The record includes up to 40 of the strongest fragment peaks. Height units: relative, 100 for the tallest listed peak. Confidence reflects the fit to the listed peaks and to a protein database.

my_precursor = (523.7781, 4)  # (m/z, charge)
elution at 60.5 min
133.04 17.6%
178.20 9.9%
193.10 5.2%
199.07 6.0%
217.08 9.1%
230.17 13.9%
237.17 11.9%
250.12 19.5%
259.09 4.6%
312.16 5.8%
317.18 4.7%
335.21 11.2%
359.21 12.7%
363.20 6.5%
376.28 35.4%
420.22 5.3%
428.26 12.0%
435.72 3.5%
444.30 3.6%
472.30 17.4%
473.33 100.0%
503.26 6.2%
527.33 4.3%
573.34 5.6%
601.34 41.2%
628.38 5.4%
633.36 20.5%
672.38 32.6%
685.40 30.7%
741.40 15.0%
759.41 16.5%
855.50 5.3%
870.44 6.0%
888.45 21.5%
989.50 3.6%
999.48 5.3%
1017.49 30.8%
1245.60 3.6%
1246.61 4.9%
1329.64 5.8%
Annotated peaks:
ion	m/z
y1 +K(+229.16)	376.28
y2 +P	473.33
y2++	237.17
y3 +C(+57.02)	633.36
y3++	317.18
b1 +(+229.16)-E	359.21
b2 +L	472.30
b3 +E	601.34
b4 +A	672.38
b5 +S	759.41
b6 +E	888.45
b7 +E	1017.49
b9 +LD	1245.60
b5-H2O	741.40
b6-H2O	870.44
b7-H2O	999.48
a2	444.30
a3	573.34
a7	989.50
internal-SE-H2O	199.07
internal-SE	217.08
internal-EE	259.09
immonium C(cam)	133.04
intact tag	230.17
b9 isotope	1246.61
Candidate sequences: {"(+229.16)-ELEASEELDTIC(+57.02)PK(+229.16)": "very strong, 99%"}
Modified residues: a TMT 6/10/11-plex tag on the N-terminus, carbamidomethylation on C12 and a TMT 6/10/11-plex tag on K14; Precursor mass error: +1.0 ppm; Share of listed intensity explained: 76%; Bond coverage: 11 of 13; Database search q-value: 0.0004; Observed mass: 2091.083 Da; Residues whose order the peaks leave open: L8-D9, T10-I11

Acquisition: The sample is from Mus musculus. Recorded for this sample: run type: fraction series; material: liver; genotype: Hlcs floxed; time: 24 h fasted; tmt mix: eGFP-injected control and iCre-injected Hlcs liver knockout; fraction: 21. Protease: trypsin. Note that the data were acquired on Orbitrap Fusion Lumos with HCD fragmentation.